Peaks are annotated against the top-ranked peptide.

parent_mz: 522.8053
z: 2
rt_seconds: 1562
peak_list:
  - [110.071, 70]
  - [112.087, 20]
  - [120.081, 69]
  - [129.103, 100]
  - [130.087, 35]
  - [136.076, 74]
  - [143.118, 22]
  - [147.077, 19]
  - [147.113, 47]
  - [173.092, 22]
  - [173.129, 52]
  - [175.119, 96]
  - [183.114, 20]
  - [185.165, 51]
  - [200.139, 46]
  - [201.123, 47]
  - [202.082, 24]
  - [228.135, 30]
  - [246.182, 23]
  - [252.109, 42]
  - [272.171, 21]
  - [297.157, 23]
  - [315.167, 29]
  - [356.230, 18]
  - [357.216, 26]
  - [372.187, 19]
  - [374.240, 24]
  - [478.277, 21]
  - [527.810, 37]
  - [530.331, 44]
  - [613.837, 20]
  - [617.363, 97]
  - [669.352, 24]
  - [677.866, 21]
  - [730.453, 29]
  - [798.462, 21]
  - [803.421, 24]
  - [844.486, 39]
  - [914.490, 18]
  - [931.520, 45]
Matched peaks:
y1: 147.113
y2: 246.182
y3: 374.240
y5: 530.331
y6: 617.363
y7: 730.453
y8: 844.486
y9: 931.520
b2: 201.123
b3: 315.167
y1-H2O: 129.103
y1-NH3: 130.087
y3-H2O: 356.230
y3-NH3: 357.216
y9-NH3: 914.490
b2-H2O: 183.114
b3-H2O: 297.157
a2: 173.129
internal-NLSG: 372.187
Best match: LSNLSGVQVK (99%)
Chemical formula: C45H81N13O15
Calculated monoisotopic mass: 1043.5975 Da
Error: -1.4 ppm
Cleavages seen: 8 of 9
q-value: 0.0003
Order not fixed by the main ion series: G6-V7

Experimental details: Proteins were digested with trypsin. Fragmented using HCD.